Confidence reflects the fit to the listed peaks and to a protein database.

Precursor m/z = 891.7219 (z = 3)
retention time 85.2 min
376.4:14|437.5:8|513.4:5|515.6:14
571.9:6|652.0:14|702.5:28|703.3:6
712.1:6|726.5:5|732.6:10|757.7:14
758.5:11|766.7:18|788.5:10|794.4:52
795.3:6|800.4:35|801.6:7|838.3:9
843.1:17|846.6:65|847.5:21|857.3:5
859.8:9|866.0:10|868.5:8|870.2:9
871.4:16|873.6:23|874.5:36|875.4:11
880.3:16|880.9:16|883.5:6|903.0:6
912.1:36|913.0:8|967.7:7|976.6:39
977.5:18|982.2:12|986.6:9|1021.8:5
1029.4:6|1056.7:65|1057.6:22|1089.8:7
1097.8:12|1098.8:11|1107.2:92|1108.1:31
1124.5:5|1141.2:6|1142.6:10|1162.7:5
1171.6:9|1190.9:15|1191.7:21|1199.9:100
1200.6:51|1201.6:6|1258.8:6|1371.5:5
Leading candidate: FQGQTC(+57.02)EMC(+57.02)QTC(+57.02)LGVC(+57.02)AEHK(+229.16) - very high
Chemical formula: C105[13C]4H174N31[15N]O36S5
Cleavages seen: 13 of 19
Species: Homo sapiens
Marked peaks: 376.4 y1 | 437.5 y5^2 | 513.4 y2 | 515.6 y7^2 | 652.0 y9^2 | 702.5 y10^2 | 766.7 y11^2 or b12^2 | 800.4 y18^3 | 846.6 y12^2 | 873.6 y5 | 903.0 y13-H2O^2 | 912.1 y13^2 | 976.6 y14^2 | 982.2 b8 | 1029.4 y7 | 1056.7 y15^2 | 1107.2 y16^2 | 1142.6 y8 | 1199.9 y18^2 | 1371.5 b11

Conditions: organism=Homo sapiens. Proteins were cut into peptides with trypsin. Recorded with CID fragmentation (instrument: Orbitrap Fusion). Low-resolution MS/MS; allow 0.5 m/z on fragment masses.